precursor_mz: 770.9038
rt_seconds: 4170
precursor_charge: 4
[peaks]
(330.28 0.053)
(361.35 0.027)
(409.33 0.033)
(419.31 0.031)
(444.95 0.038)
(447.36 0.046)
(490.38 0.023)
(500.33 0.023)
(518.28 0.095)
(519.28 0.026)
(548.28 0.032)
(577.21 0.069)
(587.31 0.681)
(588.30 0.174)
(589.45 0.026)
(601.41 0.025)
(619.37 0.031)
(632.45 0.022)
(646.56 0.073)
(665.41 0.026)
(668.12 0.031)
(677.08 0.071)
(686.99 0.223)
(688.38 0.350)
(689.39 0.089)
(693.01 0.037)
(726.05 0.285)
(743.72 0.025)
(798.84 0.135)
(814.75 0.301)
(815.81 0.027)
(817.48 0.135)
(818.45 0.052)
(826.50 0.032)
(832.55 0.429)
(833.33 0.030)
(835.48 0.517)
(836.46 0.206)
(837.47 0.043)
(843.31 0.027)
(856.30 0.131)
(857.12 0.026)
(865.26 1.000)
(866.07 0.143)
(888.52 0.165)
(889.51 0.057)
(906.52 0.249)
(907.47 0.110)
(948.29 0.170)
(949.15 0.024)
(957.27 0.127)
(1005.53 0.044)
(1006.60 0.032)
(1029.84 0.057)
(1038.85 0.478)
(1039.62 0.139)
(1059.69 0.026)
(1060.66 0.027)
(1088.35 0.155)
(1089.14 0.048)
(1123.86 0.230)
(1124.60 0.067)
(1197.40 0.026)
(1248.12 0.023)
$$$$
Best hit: [iTRAQ8plex]-VEIIANDQGNRITPSYVAFTPEGER
Probability: 99%
Mods: an iTRAQ 8-plex tag on the N-terminus | Formula: C128[13C]7H214N37[15N]O44 | Calculated mass: 3079.5881 Da | Backbone bonds with an ion: 12 of 24 | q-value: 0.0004 | From protein: Endoplasmic reticulum chaperone BiP (Hspa5, P06761) | Location: 50-74 | Order not shown by the fragments: V1-I3, I4-D7, Q8-I12, P14-S15, G23-R25
Assigned peaks: 361.35 -> y3, 490.38 -> y4, 587.31 -> y5, 588.30 -> y5 13C, 646.56 -> b3, 677.08 -> y12 2+, 688.38 -> y6, 689.39 -> y6 13C, 814.75 -> b12 2+, 817.48 -> y7-H2O, 835.48 -> y7, 836.46 -> y7 13C, 856.30 -> b13-H2O 2+, 865.26 -> b13 2+, 888.52 -> y8-H2O, 906.52 -> y8, 907.47 -> y8 13C, 957.27 -> b15 2+, 1005.53 -> y9, 1006.60 -> y9 13C, 1038.85 -> b16 2+, 1059.69 -> b7, 1088.35 -> b17 2+, 1123.86 -> b18 2+, 1197.40 -> b19 2+

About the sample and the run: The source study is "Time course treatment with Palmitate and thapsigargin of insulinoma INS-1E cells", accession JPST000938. The sample was prepared from Rattus rattus. Sample details: material: INS-1E insulinoma cells; strain: INS-1E. Cleaved with trypsin. These are CID spectra acquired on LTQ Orbitrap Velos. Fragment tolerance: 0.5 m/z.